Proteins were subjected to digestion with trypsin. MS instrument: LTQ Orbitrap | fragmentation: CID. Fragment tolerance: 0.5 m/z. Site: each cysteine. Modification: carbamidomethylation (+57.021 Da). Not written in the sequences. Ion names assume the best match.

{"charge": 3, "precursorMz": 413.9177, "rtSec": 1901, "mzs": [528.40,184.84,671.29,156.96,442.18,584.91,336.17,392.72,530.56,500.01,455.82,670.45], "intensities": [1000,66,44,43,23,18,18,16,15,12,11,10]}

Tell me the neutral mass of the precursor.
Take the m/z, subtract 1.00728, multiply what remains by 3, and you get 1238.731 Da.

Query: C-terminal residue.
The residue is lysine (K).

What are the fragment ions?
y6 at 671.29 | y8(2+) at 442.18 | y10(2+) at 528.40 | b2 at 184.84 | a2 at 156.96

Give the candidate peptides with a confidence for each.
* AIGDVLPELKGK: 0.99